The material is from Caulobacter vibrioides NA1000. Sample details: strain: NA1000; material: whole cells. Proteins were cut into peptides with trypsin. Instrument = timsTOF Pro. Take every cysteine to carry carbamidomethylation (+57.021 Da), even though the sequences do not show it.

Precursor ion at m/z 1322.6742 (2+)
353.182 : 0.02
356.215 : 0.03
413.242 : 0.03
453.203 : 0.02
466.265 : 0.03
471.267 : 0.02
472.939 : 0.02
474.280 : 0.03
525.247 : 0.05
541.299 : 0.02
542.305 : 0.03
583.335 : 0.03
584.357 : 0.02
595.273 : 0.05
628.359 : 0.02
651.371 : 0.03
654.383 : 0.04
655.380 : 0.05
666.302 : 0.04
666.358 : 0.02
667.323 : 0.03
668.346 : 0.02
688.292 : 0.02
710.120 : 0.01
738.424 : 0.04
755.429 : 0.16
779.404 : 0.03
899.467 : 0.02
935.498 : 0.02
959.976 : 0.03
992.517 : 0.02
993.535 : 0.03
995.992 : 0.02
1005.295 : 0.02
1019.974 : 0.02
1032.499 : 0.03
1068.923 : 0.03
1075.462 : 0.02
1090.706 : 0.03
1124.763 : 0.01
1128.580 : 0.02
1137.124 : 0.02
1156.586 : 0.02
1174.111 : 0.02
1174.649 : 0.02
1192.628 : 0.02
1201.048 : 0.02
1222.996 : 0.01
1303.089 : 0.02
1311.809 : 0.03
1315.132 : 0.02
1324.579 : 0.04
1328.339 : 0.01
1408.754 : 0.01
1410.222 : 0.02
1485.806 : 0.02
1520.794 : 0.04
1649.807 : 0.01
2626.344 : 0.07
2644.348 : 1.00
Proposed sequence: VQIEIATPTGDPETSIGGVLAAADYR (fairly confident)
Chemical formula: C115H186N30O41; Precursor error: -2.0 ppm; Share of listed intensity explained: 54%; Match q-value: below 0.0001; From protein: ThiJ/PfpI family (CCNA_02264, A0A0H3C9E3); Protein's organism: Caulobacter vibrioides
Peak assignments: 453.20 [y3]; 583.34 [b5]; 595.27 [y5]; 654.38 [b6]; 755.43 [b7]; 779.40 [y7]; 935.50 [y9]; 992.52 [y10]; 993.54 [b10-NH3]; 995.99 [y20++]; 1192.63 [y12]; 2644.35 [prec]